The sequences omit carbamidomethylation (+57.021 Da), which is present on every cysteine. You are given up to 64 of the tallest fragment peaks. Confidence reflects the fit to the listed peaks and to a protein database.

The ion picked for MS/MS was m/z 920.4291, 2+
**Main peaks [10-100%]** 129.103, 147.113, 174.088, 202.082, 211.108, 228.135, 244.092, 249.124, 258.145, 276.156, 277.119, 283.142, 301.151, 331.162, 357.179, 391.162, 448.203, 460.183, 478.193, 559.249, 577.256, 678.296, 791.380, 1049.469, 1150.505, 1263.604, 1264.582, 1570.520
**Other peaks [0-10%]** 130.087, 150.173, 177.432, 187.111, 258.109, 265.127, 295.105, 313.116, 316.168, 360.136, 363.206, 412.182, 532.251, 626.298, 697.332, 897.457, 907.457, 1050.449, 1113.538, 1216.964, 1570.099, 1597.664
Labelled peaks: y1 +K 147.113 | y2 +E 276.156 | y4 +GD 448.203 | y6 +TE 678.296 | y10 1150.505 | b2 +FE 277.119 | b3 +N 391.162 | b4 +S 478.193 | b5 +V 577.256 | b7 +IT 791.380 | b9 +EE 1049.469 | b11 +IT 1263.604 | y1-H2O 129.103 | y1-NH3 130.087 | y2-H2O 258.145 | b4-H2O 460.183 | b5-H2O 559.249 | a2 249.124 | NS-CO internal 174.088 | NS internal 202.082 | EN internal 244.092 | NSV-H2O internal 283.142 | NSV internal 301.151
Peptide candidates: {"FENSVITEEITEGDEK": "99%"}
Modified residues: none
Monoisotopic mass: 1838.8422 Da
Protein: Biotin carboxylase (SMACR_09567, A0A8S8ZG96)
Location: 1694-1709
Residues whose order the peaks leave open: F1-E2, G13-D14

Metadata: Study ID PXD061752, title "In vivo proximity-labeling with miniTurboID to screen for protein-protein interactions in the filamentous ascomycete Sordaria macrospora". The sample analysed here came from Sordaria macrospora. Sample conditions: material: mycelium, biotin affinity-enriched proteins; medium: Biomalt maize medium. Digest: trypsin. Data acquired on Q Exactive HF. The peak lists were processed by MaxQuant, which moves fragments of known charge to their 1+ m/z.